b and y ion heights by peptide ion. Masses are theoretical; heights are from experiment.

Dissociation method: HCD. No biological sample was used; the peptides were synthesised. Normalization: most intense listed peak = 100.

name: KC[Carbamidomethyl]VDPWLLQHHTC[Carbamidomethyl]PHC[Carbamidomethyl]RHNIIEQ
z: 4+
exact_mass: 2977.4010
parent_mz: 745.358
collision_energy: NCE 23
m_z: [147.08, 276.12, 503.23, 506.77, 613.61, 637.30, 639.33, 782.86, 786.36, 826.07, 826.38, 851.39, 864.08, 864.41, 897.43, 899.44, 901.77, 919.92, 944.78, 950.78, 983.95, 1040.49]
y: [100, 26, 30, 9, 17, 8, 14, 12, 10, 45, 65, 23, 50, 70, 20, 13, 65, 26, 79, 48, 11, 10]
label: ["y1", "y2", "b4", "b8++", "y14+++", "b15+++", "b10++", "y12++", "b6", "y19+++", "b19+++", "y13++", "b20+++", "y20+++", "y21+++", "b7", "b21+++", "y14++", "b22+++", "y22+++", "y15++", "y16++"]

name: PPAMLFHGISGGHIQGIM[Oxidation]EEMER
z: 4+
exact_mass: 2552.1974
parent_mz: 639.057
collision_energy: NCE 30
m_z: [175.12, 397.70, 426.22, 434.89, 510.27, 515.27, 534.27, 554.78, 569.75, 571.97, 583.29, 632.96, 651.82, 657.34, 708.37, 763.36, 787.04, 795.36, 800.91, 819.39, 840.32, 851.90, 857.45, 880.41, 948.94, 1010.43, 1022.47, 1138.49, 1165.58]
y: [24, 38, 64, 48, 32, 51, 60, 12, 7, 9, 34, 8, 100, 62, 26, 42, 23, 39, 21, 74, 62, 28, 11, 72, 10, 83, 9, 41, 10]
label: ["y1", "b7++", "b8++", "b13+++", "b5", "b15+++", "b16+++", "b11++", "y9++", "b17+++", "b12++", "y17+++", "b13++", "b6", "b14++", "y20+++", "y21+++", "y14++", "b16++", "y22+++", "y6", "y15++", "b17++", "y16++", "y17++", "y8", "y18++", "y9", "b12"]

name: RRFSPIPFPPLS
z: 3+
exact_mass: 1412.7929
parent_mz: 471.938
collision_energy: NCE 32
m_z: [106.05, 219.13, 274.16, 316.19, 379.23, 413.24, 427.75, 501.29, 549.81, 598.34, 654.88, 757.45, 854.50, 1001.57]
y: [3, 1, 1, 2, 20, 3, 11, 100, 5, 3, 2, 2, 1, 1]
label: ["y1", "y2", "b4++", "y3", "b6++", "y4", "b7++", "b8++", "b9++", "b10++", "b11++", "b6", "b7", "b8"]

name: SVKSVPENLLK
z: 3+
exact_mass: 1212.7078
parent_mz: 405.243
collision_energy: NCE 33
m_z: [147.11, 187.11, 187.14, 244.17, 260.20, 315.20, 357.21, 373.28, 402.23, 487.32, 501.30, 598.36, 616.37, 713.42, 812.49, 899.52]
y: [100, 42, 8, 7, 62, 38, 51, 22, 57, 54, 58, 33, 59, 66, 5, 6]
label: ["y1", "b2", "y3++", "y4++", "y2", "b3", "y6++", "y3", "b4", "y4", "b5", "b6", "y5", "y6", "y7", "y8"]

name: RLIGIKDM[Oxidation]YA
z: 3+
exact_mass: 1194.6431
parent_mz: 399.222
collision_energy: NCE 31
m_z: [253.12, 270.19, 383.28, 398.76, 472.27, 643.28, 681.48, 796.50]
y: [5, 37, 13, 100, 19, 6, 10, 4]
label: ["y2", "b2", "b3", "b7++", "b8++", "y5", "b6", "b7"]

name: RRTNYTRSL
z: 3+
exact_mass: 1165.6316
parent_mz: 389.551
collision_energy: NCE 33
m_z: [132.10, 157.11, 207.63, 219.13, 346.19, 375.24, 396.71, 476.28, 639.35, 753.39, 854.44]
y: [22, 31, 13, 15, 87, 48, 27, 100, 46, 25, 32]
label: ["y1", "b2++", "b3++", "y2", "b5++", "y3", "b6++", "y4", "y5", "y6", "y7"]

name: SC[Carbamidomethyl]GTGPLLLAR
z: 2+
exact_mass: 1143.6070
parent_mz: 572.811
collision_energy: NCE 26
m_z: [175.12, 246.16, 248.07, 305.09, 341.73, 359.24, 370.24, 406.14, 420.77, 449.28, 463.16, 472.32, 529.29, 560.21, 585.41, 673.30, 682.46, 739.48, 786.38, 840.53, 897.55, 899.47, 970.50, 1057.58]
y: [5, 13, 62, 12, 2, 18, 2, 13, 1, 1, 5, 9, 14, 1, 2, 1, 33, 50, 2, 20, 100, 2, 1, 1]
label: ["y1", "y2", "b2", "b3", "y6++", "y3", "y7++", "b4", "y8++", "y9++", "b5", "y4", "y10++", "b6", "y5", "b7", "y6", "y7", "b8", "y8", "y9", "b9", "b10", "y10"]

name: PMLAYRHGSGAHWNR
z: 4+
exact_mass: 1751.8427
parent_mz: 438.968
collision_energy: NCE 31
m_z: [175.12, 229.10, 238.12, 289.16, 306.65, 342.18, 357.51, 366.70, 370.68, 381.19, 413.22, 414.20, 442.71, 447.55, 471.23, 475.24, 507.25, 508.92, 511.24, 535.76, 552.60, 571.28, 589.29, 612.30, 639.81, 670.82, 683.34, 706.34, 732.39, 740.36, 762.88, 827.39, 884.41, 1021.47]
y: [17, 23, 1, 14, 28, 7, 1, 1, 3, 1, 2, 2, 6, 7, 31, 58, 2, 87, 8, 7, 36, 8, 6, 16, 1, 31, 2, 100, 1, 5, 34, 4, 6, 4]
label: ["y1", "b2", "y3++", "y2", "y4++", "b3", "b10+++", "b6++", "y6++", "b11+++", "b4", "y7++", "y8++", "y11+++", "y12+++", "y3", "b9++", "y13+++", "y9++", "b10++", "y14+++", "b11++", "y10++", "y4", "b12++", "y11++", "y5", "y12++", "b6", "y6", "y13++", "y7", "y8", "y9"]

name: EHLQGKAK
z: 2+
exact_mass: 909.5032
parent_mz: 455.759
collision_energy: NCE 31
m_z: [147.11, 267.11, 391.24, 403.27, 531.32, 644.41]
y: [64, 100, 73, 89, 50, 98]
label: ["y1", "b2", "y7++", "y4", "y5", "y6"]

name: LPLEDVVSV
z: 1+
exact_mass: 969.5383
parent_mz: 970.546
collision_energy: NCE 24
m_z: [205.12, 211.14, 304.19, 324.23, 453.27, 518.28, 568.30, 647.32, 667.37, 760.41, 766.43, 853.47, 857.46]
y: [1, 2, 1, 1, 8, 1, 16, 3, 65, 1, 100, 22, 5]
label: ["y2", "b2", "y3", "b3", "b4", "y5", "b5", "y6", "b6", "y7", "b7", "b8", "y8"]

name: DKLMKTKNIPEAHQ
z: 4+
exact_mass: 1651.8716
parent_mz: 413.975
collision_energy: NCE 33
m_z: [147.08, 244.13, 284.14, 291.14, 320.52, 355.17, 357.21, 358.21, 404.70, 423.25, 480.27, 484.22, 488.25, 536.81, 581.27]
y: [100, 37, 44, 54, 4, 35, 21, 5, 5, 9, 28, 27, 13, 9, 70]
label: ["y1", "b2", "y2", "y5++", "b8+++", "y3", "b3", "b9+++", "y7++", "b7++", "b8++", "y4", "b4", "b9++", "y5"]

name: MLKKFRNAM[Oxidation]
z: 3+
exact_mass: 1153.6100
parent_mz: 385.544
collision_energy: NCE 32
m_z: [166.05, 237.09, 245.13, 373.23, 391.70, 402.75, 455.75, 495.29, 507.23, 512.29, 654.30, 782.40, 910.49]
y: [50, 4, 11, 10, 24, 6, 47, 11, 6, 23, 79, 100, 7]
label: ["y1", "y2", "b2", "b3", "y6++", "b6++", "y7++", "b8++", "y4", "y8++", "y5", "y6", "y7"]